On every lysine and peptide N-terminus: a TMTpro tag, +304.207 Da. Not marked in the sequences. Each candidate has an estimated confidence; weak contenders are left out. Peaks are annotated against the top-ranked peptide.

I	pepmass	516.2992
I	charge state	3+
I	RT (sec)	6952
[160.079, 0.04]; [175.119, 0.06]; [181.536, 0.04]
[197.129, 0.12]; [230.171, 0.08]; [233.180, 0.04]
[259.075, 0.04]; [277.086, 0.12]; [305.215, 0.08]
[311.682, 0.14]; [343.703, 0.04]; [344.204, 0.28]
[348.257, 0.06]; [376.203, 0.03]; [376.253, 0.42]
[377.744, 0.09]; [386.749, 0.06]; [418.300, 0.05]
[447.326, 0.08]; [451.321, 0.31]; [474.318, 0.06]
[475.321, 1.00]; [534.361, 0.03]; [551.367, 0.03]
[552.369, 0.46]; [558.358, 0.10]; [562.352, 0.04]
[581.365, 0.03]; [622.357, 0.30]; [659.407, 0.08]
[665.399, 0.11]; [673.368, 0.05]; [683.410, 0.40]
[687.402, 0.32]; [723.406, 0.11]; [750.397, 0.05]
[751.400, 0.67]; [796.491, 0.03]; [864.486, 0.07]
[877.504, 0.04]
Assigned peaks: 451.32 [y1 +K], 552.37 [y2 +T], 683.41 [y3 +M], 796.49 [y4 +I], 376.25 [b1 +A], 475.32 [b2 +V], 622.36 [b3 +M[Oxidation]], 751.40 [b4 +E], 864.49 [b5 +I], 534.36 [y2-H2O], 665.40 [y3-H2O], 558.36 [b3-CH4SO], 687.40 [b4-CH4SO], 348.26 [a1], 447.33 [a2], 723.41 [a4], 259.08 [internal M[Oxidation]E-H2O], 277.09 [internal M[Oxidation]E], 305.22 [whole tag]
Peptide call: AVM[Oxidation]EIMTK (99%)
Modified residues: oxidation on M3
Calculated monoisotopic mass: 1545.8756 Da
Precursor error: +0.1 ppm
Intensity explained: 77%
Backbone bonds with an ion: 7 of 7
Observed mass: 1545.876 Da
Stretches of unproven order: none

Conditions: The sample material stems from Mus musculus. Experimental condition: strain: Ts65Dn x B6C3F1 offspring; material: cerebral cortex synaptic fraction; extract: Triton-insoluble synaptic fraction. Peptides were produced with trypsin as the protease. Instrument | Orbitrap Fusion.